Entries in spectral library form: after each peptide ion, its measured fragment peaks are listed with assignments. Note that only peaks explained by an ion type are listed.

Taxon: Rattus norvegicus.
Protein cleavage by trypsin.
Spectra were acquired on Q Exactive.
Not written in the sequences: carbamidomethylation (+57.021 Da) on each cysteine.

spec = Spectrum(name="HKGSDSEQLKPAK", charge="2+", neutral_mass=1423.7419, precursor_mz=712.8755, data=[(129.1024,69,"y1-H2O"),(130.0862,6,"y1-NH3"),(141.1026,4,"int. PA-CO"),(147.1127,16,"y1"),(169.0978,6,"int. PA"),(218.1487,14,"y2"),(248.1499,21,"b2-H2O"),(266.1590,43,"b2"),(297.1902,7,"y3-H2O"),(305.1678,4,"b3-H2O"),(315.2006,100,"y3"),(443.2941,7,"y4"),(499.2834,3,"int. EQLK"),(525.2428,6,"b5"),(741.3241,5,"b7"),(869.3699,6,"b8"),(982.4561,24,"b9"),(1110.5640,33,"b10"),(1159.6045,54,"y11")])
Match confidence: 99%

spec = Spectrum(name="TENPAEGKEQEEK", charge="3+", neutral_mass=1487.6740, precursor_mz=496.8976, data=[(129.1024,53,"y1-H2O"),(130.0863,19,"y1-NH3"),(141.1026,22,"int. PA-CO"),(147.1126,29,"y1"),(159.0755,10,"int. EG-CO"),(169.0977,20,"int. PA"),(186.1244,9,"int. GK"),(187.0699,6,"int. EG"),(203.1011,100,"y3^2"),(212.1023,21,"int. NP"),(213.0878,9,"b2-H2O"),(231.0963,63,"b2"),(258.1440,18,"y2-H2O"),(276.1548,18,"y2"),(283.1371,9,"int. NPA"),(298.1395,12,"int. PAE"),(327.1282,7,"b3-H2O"),(387.1896,8,"y3-H2O"),(533.2618,10,"y4"),(572.7814,38,"y10^2"),(629.8017,9,"y11^2"),(662.2993,20,"y5"),(847.4167,33,"y7"),(976.4413,25,"y8"),(1047.4908,22,"y9")])
Match confidence: 99%

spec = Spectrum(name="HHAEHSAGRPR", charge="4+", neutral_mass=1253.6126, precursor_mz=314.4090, data=[(159.0754,15,"b4^3"),(175.1179,36,"y1"),(181.1091,22,"int. HA-CO"),(209.1018,38,"int. HA"),(247.1288,18,"a2"),(255.1440,15,"y2-NH3"),(272.1710,55,"y2"),(275.1256,100,"b2"),(278.6707,21,"y5^2"),(322.1837,85,"y6^2"),(328.1520,74,"b3-H2O"),(346.1619,19,"b3"),(372.2004,12,"int. SAGR"),(390.7117,21,"y7^2"),(468.2709,67,"y4-NH3"),(475.2012,38,"b4"),(490.7585,27,"y9^2"),(539.3030,26,"y5-NH3"),(626.3377,36,"y6-NH3"),(643.3606,26,"y6")])
Match confidence: 99%